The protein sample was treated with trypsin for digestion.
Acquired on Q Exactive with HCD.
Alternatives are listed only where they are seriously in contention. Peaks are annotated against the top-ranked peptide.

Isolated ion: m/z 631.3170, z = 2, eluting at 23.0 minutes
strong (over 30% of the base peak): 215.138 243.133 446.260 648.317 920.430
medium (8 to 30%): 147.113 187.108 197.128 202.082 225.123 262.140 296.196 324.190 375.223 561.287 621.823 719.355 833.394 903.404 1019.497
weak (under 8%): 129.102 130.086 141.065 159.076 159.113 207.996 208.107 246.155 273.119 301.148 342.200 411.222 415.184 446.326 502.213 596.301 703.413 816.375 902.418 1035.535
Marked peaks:
y1 +K 147.113
y2 +D 262.140
y3 +L 375.223
y4 +A 446.260
y5 +D 561.287
y6 +S 648.317
y7 +A 719.355
y8 +N 833.394
y9 +S 920.430
y10 +V 1019.497
b2 +EL 243.133
b3 +V 342.200
b8 816.375
y1-H2O 129.102
y1-NH3 130.086
y9-H2O 902.418
y9-NH3 903.404
b2-H2O 225.123
b3-H2O 324.190
b4-H2O 411.222
b6-H2O 596.301
a2 215.138
internal AS-H2O 141.065
internal AS 159.076
internal VS-CO 159.113
internal VS 187.108
internal SN 202.082
internal SNA 273.119
internal VSN 301.148
internal DALD 415.184
Shortlist:
* ELVSNASDALDK [firm, 99%]
Calculated monoisotopic mass: 1260.6198 Da
Mass error: -0.2 ppm
Matched intensity: 87%
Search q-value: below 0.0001
Observed mass: 1260.619 Da
Order not shown by the fragments: E1-L2